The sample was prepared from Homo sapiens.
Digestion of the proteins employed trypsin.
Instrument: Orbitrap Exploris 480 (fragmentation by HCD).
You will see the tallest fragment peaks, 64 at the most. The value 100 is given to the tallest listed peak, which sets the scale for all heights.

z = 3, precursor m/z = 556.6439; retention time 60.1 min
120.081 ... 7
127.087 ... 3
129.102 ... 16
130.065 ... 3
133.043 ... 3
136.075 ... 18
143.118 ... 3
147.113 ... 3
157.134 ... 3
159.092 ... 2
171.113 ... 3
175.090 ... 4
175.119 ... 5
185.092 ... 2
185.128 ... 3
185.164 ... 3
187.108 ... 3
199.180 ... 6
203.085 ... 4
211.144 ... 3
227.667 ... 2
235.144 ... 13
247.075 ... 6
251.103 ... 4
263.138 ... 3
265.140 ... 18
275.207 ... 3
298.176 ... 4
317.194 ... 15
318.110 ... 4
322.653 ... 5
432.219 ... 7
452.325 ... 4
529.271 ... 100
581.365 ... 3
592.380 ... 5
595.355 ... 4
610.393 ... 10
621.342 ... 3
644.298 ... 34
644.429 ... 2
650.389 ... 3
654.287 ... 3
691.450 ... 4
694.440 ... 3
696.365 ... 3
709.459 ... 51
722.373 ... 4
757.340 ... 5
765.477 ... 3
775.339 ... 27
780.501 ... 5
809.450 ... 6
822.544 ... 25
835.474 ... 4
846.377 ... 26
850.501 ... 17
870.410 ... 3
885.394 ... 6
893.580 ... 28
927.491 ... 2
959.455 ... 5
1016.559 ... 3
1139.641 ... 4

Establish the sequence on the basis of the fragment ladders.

A precursor at m/z 556.6439 with charge 3+ means a neutral mass of 1666.910 Da.

y series (read from the C-terminus; start 19.018, water plus a proton):
y1 175.119: +156.101 = R
y3 317.194: +142.075 = possibly A + A
y4 432.219: +115.025 = D
y5 529.271: +97.052 = P
y6 644.298: +115.027 = D
y7 775.339: +131.041 = M
y8 846.377: +71.038 = A
y9 959.455: +113.078 = L/I
Step from the last y ion to MH+: 708.46 = a stretch of undetermined residues

b series | from N-terminus | start H+ (1.007):
b? 452.325: +451.318 = a stretch of undetermined residues
b? 610.393: +158.068 = a gap, perhaps A + S, or G + T
b? 709.459: +99.066 = V
b? 822.544: +113.085 = L/I
b? 893.580: +71.036 = A
b? 1139.641: +246.061 = a gap, perhaps D + M

From these steps alone: (451.318 Da)(158.068 Da)VLAMDPD(142.075 Da)R. Mass does not tell L from I, so L stands for either.

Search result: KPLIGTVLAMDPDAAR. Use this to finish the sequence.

The gap of 451.318 is KPLI, calculated 451.316.
The gap of 158.068 is GT, calculated 158.069.
The gap of 142.075 is AA, calculated 142.074.
The whole peptide comes to 1666.908 Da, against 1666.910 measured.

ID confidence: 0.99
Fragment assignments:
  143.118 int. IG-CO
  157.134 int. LA-CO
  171.113 int. IG
  175.090 int. AM-CO
  175.119 y1
  185.128 int. LA
  203.085 int. AM
  211.144 int. PL
  247.075 int. MD
  265.140 y5 2+
  317.194 y3
  318.110 int. AMD
  322.653 y6 2+
  432.219 y4
  452.325 b4
  529.271 y5
  581.365 int. PLIGTV
  592.380 b6-H2O
  610.393 b6
  644.298 y6
  691.450 b7-H2O
  709.459 b7
  775.339 y7
  822.544 b8
  846.377 y8
  893.580 b9
  959.455 y9
  1139.641 b11